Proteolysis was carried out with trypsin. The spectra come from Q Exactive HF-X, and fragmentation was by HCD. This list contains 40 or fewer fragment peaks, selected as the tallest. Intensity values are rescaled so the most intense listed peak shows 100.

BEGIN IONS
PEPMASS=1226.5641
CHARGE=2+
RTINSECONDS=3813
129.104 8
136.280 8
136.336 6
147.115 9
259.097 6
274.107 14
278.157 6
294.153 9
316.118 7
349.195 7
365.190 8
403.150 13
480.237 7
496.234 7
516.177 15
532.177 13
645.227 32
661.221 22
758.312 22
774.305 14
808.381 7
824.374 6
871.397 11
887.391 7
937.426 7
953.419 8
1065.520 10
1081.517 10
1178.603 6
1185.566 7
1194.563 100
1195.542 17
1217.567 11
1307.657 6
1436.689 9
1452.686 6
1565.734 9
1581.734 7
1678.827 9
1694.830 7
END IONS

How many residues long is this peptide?
21 residues.

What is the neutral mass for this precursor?
2451.114 Da, found by subtracting 1.00728 from the m/z and multiplying the difference by 2.

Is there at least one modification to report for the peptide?
Yes. Present: cyclisation to pyroglutamate on the N-terminus and oxidation on M2.

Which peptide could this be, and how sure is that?
[Gln->pyro-Glu]-QM[Oxidation]SGEEILEEEIKEAQEMAMK, confident

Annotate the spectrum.
1194.563 (precursor-CH4SO²⁺), 661.221 (b6), 274.107 (SGE internal), 774.305 (b7), 532.177 (b5), 403.150 (SGEE internal), 1217.567 (precursor-H2O²⁺), 1065.520 (y9), 147.115 (y1), 1565.734 (y13), 1436.689 (y12), 1678.827 (y14), 129.104 (y1-H2O), 937.426 (y8), 887.391 (b8), 316.118 (GEE internal), 808.381 (y7), 349.195 (y3), 480.237 (y4), 278.157 (y2), 1178.603 (y10), 1307.657 (y11)

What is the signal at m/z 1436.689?
m/z 1436.689 is assigned as y12, that is, the last 12 residues (EEIKEAQEMAMK), charge 1+.

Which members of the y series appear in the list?
y1, y2, y3, y4, y7, y8, y9, y10, y11, y12, y13 and y14.

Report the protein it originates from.
UPF0342 protein MX635_07290 (MX635_07290, A0AAW8R8U0, Carnobacterium divergens), residues 56 to 76 (not unique: other genes encoding it, 2).